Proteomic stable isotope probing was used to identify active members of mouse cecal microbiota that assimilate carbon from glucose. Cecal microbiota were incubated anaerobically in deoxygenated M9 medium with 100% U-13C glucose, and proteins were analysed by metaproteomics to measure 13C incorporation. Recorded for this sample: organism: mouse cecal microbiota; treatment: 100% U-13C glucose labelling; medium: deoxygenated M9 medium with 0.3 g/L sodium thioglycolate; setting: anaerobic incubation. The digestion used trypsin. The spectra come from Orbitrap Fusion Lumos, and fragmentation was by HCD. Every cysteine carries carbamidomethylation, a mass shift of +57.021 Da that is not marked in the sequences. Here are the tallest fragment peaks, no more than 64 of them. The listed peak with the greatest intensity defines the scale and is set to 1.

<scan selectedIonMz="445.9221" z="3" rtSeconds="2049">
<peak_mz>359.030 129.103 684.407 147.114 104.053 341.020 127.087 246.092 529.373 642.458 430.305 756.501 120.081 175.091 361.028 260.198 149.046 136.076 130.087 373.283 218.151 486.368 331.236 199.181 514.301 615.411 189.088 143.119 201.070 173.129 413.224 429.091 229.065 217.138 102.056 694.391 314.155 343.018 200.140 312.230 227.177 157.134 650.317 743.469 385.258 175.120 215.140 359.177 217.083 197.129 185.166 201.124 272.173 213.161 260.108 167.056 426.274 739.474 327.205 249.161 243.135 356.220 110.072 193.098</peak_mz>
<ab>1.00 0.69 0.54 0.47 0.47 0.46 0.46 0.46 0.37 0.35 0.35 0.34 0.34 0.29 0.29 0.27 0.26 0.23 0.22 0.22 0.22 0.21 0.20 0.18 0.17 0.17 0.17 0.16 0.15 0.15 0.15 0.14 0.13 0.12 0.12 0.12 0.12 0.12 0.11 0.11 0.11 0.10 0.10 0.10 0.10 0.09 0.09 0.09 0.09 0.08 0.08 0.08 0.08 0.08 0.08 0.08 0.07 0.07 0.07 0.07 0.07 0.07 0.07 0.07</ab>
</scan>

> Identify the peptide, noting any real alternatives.
SEKFTGAEILIK (firm, 99%)

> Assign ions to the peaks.
Imm-E 102.056
Imm-F 120.081
y1-H2O 129.103
y1-NH3 130.087
y1 147.114
a2 189.088
b2 217.083
y2 260.198
y3 373.283
y4 486.368
y5 615.411
b6 650.317
y7 743.469

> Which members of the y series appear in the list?
y1, y2, y3, y4, y5 and y7.